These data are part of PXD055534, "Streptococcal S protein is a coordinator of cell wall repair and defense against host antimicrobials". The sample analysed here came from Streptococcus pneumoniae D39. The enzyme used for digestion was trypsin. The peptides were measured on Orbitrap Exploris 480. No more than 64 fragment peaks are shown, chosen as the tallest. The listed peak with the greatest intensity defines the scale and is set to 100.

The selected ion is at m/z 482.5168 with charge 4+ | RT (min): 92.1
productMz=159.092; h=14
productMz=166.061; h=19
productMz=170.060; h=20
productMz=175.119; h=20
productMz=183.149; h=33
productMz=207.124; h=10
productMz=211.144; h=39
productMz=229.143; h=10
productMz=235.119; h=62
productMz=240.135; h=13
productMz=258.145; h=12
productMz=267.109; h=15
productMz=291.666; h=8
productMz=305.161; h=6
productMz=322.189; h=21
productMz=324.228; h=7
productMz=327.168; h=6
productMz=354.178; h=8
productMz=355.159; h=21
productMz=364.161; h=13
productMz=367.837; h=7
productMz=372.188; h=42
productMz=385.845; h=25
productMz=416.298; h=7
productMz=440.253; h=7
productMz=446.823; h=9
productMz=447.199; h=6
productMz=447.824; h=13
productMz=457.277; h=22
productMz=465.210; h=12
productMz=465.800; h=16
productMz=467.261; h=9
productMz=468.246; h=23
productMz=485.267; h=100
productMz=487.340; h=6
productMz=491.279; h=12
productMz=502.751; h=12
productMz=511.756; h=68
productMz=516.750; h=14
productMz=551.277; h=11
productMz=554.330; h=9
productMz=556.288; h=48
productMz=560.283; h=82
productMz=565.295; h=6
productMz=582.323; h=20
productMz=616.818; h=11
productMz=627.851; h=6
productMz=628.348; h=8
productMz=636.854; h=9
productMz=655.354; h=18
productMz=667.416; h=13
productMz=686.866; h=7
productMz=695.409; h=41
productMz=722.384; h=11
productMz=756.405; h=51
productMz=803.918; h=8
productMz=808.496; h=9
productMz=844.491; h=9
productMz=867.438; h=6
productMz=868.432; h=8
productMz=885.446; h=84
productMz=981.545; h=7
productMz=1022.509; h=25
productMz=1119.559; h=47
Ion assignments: 175.119 = y1+ +R, 322.189 = y2+ +F, 556.288 = y4+ +AY, 655.354 = y5+ +V, 756.405 = y6+ +T, 885.446 = y7+ +E, 1022.509 = y8+ +H, 511.756 = y8++, 1119.559 = y9+ +P, 560.283 = y9++, 258.145 = b2+ +KE, 372.188 = b3+ +N, 485.267 = b4+ +I, 582.323 = b5+ +P, 291.666 = b5++, 695.409 = b6+ +I, 808.496 = b7+ +I, 636.854 = b11++, 305.161 = y2-NH3+, 867.438 = y7-H2O+, 502.751 = y8-H2O++, 551.277 = y9-H2O++, 240.135 = b2-H2O+, 354.178 = b3-H2O+, 355.159 = b3-NH3+, 467.261 = b4-H2O+, 468.246 = b4-NH3+, 565.295 = b5-NH3+, 627.851 = b11-H2O++, 457.277 = a4+, 554.330 = a5+, 667.416 = a6+, 183.149 = internal-IP-CO, 207.124 = internal-PH-CO, 211.144 = internal-IP, 235.119 = internal-PH, 267.109 = internal-HE, 324.228 = internal-IPI, 364.161 = internal-PHE, 465.210 = internal-PHET, 628.348 = b11-H2O++ isotope
Call: KENIPIIPHETVAYFR [near certain]
Mass error: +0.9 ppm | Share of listed intensity explained: 81% | Bonds covered: 13 of 15 | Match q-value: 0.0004 | From protein: tRNA 5-hydroxyuridine methyltransferase (trmR, A0A0H2ZMH1) | Precursor neutral mass: 1926.038 Da | Residues the ladder does not order: K1-E2, A13-Y14